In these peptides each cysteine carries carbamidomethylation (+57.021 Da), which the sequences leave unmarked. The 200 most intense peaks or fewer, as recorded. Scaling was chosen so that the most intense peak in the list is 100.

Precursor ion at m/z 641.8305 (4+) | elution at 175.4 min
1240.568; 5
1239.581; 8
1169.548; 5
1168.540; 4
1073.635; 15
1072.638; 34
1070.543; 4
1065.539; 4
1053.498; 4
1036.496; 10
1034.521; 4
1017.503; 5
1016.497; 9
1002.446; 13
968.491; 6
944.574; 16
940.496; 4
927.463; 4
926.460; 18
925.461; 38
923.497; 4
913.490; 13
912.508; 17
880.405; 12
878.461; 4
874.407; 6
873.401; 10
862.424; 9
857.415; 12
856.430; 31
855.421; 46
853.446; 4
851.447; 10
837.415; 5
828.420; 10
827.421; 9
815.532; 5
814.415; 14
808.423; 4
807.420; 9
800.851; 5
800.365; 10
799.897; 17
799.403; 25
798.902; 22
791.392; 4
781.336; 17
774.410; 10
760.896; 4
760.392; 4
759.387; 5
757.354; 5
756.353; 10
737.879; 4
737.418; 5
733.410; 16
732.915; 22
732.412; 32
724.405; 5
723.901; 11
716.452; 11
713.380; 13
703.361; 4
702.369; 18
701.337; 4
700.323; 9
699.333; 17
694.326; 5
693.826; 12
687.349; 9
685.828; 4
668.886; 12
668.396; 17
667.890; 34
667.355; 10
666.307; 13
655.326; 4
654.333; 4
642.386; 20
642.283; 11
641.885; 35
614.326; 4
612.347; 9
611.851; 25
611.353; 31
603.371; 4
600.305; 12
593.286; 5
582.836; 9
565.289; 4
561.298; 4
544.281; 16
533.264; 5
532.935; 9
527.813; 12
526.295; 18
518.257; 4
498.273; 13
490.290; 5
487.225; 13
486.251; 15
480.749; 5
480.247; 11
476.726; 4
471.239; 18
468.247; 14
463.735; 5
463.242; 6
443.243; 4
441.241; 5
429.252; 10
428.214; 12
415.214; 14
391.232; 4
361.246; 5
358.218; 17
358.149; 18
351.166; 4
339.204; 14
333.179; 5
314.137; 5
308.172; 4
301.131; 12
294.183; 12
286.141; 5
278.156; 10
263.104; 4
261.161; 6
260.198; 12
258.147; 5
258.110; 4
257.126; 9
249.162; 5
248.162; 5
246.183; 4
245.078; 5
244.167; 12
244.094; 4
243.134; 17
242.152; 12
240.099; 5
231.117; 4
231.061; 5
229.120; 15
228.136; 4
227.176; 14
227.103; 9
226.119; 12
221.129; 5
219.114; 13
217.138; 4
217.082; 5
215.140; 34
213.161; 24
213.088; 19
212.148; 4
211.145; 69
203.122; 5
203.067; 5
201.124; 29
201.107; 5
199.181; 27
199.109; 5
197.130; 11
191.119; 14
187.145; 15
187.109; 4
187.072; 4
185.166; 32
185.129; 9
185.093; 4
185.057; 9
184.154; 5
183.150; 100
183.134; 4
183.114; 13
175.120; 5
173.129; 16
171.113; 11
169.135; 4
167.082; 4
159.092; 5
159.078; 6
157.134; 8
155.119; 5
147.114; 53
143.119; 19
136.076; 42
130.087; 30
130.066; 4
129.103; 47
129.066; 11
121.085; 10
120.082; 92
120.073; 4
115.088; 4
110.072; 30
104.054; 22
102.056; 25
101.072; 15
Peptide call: YHGIPMVGIPLFADQPDNIAHMK (99%)
Molecular formula: C117H178N30O31S2 | Theoretical neutral mass: 2563.2716 Da | Precursor mass error: +8.3 ppm | Matched intensity: 30% | Bond coverage: 15 of 22 | Protein: UDP-glucuronosyltransferase 2B7 (UGT2B7, P16662) | Taxon: Homo sapiens | Neutral mass: 2563.293 Da | Residues whose order the peaks leave open: Y1-H2, P5-M6, V7-G8, P10-L11, D14-Q15, P16-D17, N18-I19
Matched peaks:
147.114  y1
278.156  y2
415.214  y3
486.251  y4
713.380  y6
925.461  y8
1168.540  y10
1239.581  y11
693.826  y12^2
798.902  y14^2
532.935  y14^3
301.131  b2
358.149  b3
471.239  b4
699.333  b6
855.421  b8
428.214  b8^2
129.103  y1-H2O
130.087  y1-NH3
1036.496  y9-NH3
518.257  y9-H2O^2
837.415  b8-H2O
443.243  a4
308.172  internal HGI
429.252  internal PLFA
544.281  internal PLFAD
101.072  imm(Q)
104.054  imm(M)
110.072  imm(H)
120.082  imm(F)
136.076  imm(Y)
121.085  imm(F)+i
694.326  y12^2+i
799.403  y14^2+i
856.430  b8+i
926.460  y8+i
927.463  y8+2i
1169.548  y10+i

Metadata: The material is from Homo sapiens. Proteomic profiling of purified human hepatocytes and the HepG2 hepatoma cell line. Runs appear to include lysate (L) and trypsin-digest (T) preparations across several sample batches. Sample details: method: Q Exactive, LC-MS/MS. The spectra were recorded with HCD fragmentation.